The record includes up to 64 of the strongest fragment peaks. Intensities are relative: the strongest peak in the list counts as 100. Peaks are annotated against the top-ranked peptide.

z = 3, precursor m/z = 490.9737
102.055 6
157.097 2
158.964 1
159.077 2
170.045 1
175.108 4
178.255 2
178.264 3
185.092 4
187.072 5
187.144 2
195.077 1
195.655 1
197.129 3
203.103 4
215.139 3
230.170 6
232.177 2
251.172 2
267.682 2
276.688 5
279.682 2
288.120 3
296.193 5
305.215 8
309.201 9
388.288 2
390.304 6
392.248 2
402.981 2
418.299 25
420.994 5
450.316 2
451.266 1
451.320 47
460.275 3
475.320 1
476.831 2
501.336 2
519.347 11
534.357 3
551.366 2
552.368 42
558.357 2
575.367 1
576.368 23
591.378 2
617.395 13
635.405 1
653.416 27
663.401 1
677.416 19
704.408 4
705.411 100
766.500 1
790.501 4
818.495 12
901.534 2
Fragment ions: 451.320: y(1) +K[+304.2071]; 552.368: y(2) +T; 276.688: y(2)++; 653.416: y(3) +T; 766.500: y(4) +I; 418.299: b(1) +[+304.2071]-I; 519.347: b(2) +T; 576.368: b(3) +G; 705.411: b(4) +E; 818.495: b(5) +I; 534.357: y(2)-H2O; 267.682: y(2)-H2O++; 635.405: y(3)-H2O; 501.336: b(2)-H2O; 558.357: b(3)-H2O; 901.534: b(6)-H2O; 390.304: a(1); 677.416: a(4); 790.501: a(5); 159.077: int. TG; 175.108: int. TT-CO; 185.092: int. TT-H2O; 187.072: int. GE; 187.144: int. IT-CO; 197.129: int. IT-H2O; 203.103: int. TT; 215.139: int. IT; 288.120: int. TGE; 102.055: immonium E; 305.215: whole tag
Candidate sequences:
  [+304.2071]-ITGEITTK[+304.2071] 0.99
PTMs: a TMTpro tag on the N-terminus and a TMTpro tag on K8 | Formula: C53[13C]14H117N11[15N]4O20 | Explained intensity: 82% | Bond coverage: 7 of 7 | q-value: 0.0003 | Protein: Titin (Ttn, A2ASS6) | Position in protein: 538-545 | Measured neutral mass: 1469.899 Da | Order not fixed by the main ion series: none

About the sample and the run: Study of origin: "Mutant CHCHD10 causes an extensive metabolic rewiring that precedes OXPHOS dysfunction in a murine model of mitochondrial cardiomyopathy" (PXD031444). The sample originates from Mus musculus. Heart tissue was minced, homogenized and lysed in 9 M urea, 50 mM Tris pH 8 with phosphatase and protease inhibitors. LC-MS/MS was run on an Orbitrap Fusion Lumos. Sample conditions: material: heart. The protease used was trypsin. These are HCD spectra acquired on Orbitrap Fusion Lumos.